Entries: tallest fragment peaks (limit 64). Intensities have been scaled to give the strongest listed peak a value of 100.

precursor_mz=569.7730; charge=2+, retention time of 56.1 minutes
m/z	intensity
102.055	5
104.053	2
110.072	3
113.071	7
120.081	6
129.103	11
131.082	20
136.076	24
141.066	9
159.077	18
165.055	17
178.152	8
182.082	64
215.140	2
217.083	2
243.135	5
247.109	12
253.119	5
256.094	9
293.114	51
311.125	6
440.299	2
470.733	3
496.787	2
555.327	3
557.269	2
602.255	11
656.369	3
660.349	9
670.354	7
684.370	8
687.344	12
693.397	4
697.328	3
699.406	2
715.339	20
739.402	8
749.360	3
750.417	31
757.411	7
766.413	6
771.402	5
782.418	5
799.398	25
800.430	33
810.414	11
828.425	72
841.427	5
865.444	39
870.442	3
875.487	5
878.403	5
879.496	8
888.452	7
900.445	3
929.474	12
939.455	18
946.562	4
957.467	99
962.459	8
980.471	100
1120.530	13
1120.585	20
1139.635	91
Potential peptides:
1. GTDDGRLLEY (near certain, 99%)
PTMs: none
Monoisotopic mass: 1137.5302 Da
Precursor mass error: +1.1 ppm
Intensity explained: 67%
Source protein: Adipocyte plasma membrane-associated protein (APMAP, Q9HDC9)
Species: Homo sapiens
Measured neutral mass: 1137.531 Da
Residues the ladder does not order: G1-T2
Annotation: 182.082 (y1 +Y) | 311.125 (y2 +E) | 693.397 (y5 +RLL) | 750.417 (y6 +G) | 865.444 (y7 +D) | 980.471 (y8 +D) | 159.077 (b2 +GT) | 602.255 (b6) | 715.339 (b7 +L) | 828.425 (b8 +L) | 957.467 (b9 +E) | 293.114 (y2-H2O) | 962.459 (y8-H2O) | 141.066 (b2-H2O) | 256.094 (b3-H2O) | 697.328 (b7-H2O) | 810.414 (b8-H2O) | 939.455 (b9-H2O) | 131.082 (a2) | 687.344 (a7) | 800.430 (a8) | 929.474 (a9) | 215.140 (int LE-CO) | 217.083 (int TD) | 243.135 (int LE) | 440.299 (int GRLL) | 102.055 (imm E) | 136.076 (imm Y)

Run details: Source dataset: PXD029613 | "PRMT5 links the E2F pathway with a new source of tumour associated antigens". The sample was sourced from Homo sapiens. The sample: strain: HCT116; material: colon cancer cells. Take into account that no protease digestion was applied to these peptides. Mass spectrometer: Orbitrap Fusion Lumos.